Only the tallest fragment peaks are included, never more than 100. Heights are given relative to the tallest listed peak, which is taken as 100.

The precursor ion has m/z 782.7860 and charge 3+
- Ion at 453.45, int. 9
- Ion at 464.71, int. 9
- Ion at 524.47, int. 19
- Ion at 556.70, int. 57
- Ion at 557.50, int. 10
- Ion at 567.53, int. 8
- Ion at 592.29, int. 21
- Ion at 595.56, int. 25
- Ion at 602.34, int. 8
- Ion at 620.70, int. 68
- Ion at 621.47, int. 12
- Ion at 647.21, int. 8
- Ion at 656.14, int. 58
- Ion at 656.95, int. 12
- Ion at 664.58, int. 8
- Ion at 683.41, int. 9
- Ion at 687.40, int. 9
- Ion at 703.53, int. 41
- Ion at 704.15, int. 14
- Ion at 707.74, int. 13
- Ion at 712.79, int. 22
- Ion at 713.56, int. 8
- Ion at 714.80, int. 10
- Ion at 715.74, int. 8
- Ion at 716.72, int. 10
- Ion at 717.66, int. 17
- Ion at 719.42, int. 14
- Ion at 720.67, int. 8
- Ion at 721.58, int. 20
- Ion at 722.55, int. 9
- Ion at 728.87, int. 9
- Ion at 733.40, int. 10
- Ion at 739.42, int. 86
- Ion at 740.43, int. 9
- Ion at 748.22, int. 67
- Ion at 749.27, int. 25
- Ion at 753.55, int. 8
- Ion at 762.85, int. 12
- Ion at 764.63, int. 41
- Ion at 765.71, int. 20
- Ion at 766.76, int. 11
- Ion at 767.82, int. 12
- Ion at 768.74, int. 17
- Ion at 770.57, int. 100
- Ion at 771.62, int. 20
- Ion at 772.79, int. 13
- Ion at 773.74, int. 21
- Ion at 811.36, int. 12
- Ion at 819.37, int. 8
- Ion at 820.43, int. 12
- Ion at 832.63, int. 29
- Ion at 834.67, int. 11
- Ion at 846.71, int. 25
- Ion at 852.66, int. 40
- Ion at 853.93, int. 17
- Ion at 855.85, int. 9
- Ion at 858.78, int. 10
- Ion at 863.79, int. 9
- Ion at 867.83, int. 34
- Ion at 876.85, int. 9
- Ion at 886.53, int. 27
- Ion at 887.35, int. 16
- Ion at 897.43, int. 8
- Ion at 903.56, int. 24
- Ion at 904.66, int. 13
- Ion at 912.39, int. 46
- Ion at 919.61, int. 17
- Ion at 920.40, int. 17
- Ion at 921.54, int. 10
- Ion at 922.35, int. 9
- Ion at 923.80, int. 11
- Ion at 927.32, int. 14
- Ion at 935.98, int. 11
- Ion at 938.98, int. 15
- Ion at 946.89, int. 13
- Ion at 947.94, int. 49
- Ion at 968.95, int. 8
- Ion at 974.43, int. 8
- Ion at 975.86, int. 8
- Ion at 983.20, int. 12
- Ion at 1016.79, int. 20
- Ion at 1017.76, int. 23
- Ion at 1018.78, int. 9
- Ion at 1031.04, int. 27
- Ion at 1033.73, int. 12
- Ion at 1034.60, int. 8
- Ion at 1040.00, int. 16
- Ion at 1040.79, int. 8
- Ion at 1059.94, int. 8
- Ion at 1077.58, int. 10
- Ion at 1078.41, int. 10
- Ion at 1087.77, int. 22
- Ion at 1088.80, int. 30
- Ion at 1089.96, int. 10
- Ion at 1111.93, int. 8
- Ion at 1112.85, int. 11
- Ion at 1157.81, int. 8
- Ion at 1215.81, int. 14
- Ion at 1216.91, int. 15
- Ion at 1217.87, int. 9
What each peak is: b14(2+) (748.22); b12(2+) (656.14); b19(2+) (947.94); b18(2+) (912.39); b13-H2O(2+) or b7-H2O (703.53); y9 (852.66); y5 (524.47); b20(2+) (983.20); y21(2+) (1059.94)
Top hit: EVIGKPPFEVLTLAGSIAAALHI
Match probability: 0.95
Competing matches: none
Formula: C110H180N26O30; Calculated monoisotopic mass: 2345.3359 Da; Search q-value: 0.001; Source protein: ribose-phosphate diphosphokinase (SELMODRAFT_268420, D8SCN8); Location: 296-318; Organism: Selaginella moellendorffii; Observed mass: 2345.336 Da; Stretches of unproven order: E1-V2, I3-T12, L13-A14, G15-A18, L21-I23

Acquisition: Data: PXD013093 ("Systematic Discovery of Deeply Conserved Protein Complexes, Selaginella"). Sample species: Selaginella moellendorffii. Proteins were proteolysed with trypsin. Instrument | Orbitrap Fusion Lumos. Fragment masses are of low resolution, good to about 0.5 m/z.